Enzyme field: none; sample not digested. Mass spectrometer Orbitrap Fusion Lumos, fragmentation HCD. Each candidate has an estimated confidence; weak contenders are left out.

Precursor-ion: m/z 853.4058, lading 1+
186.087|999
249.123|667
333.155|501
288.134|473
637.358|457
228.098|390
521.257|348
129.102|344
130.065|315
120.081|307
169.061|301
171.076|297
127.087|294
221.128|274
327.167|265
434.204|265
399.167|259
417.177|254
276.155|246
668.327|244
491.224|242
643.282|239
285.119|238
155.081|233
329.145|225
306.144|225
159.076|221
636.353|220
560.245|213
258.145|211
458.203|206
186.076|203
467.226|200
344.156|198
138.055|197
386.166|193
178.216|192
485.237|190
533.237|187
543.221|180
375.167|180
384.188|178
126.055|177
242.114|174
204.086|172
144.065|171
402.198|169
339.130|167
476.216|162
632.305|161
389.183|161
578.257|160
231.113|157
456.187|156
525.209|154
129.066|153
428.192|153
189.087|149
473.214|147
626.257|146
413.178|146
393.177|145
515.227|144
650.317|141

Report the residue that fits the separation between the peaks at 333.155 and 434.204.
The difference is 101.049, which corresponds to threonine (T), residue mass 101.048.

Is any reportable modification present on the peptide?
Nope.

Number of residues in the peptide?
It has 9 residues.

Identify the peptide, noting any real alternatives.
GQFTGSTGV
Estimated confidence: near certain, 99%
Could also be: none

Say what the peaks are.
120.081 is imm. F | 186.087 is b2 | 258.145 is y3-18 | 276.155 is y3 | 288.134 is internal FTG-18 | 306.144 is internal FTG | 333.155 is b3 | 393.177 is internal FTGS | 402.198 is y5-18 | 417.177 is b4-17 | 434.204 is b4 | 473.214 is b5-18 | 491.224 is b5 | 521.257 is y6 | 560.245 is b6-18 | 578.257 is b6 | 650.317 is y7-18 | 668.327 is y7

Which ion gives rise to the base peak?
Peak at m/z 186.087, assigned b2: the first 2 residues (GQ), charge 1+.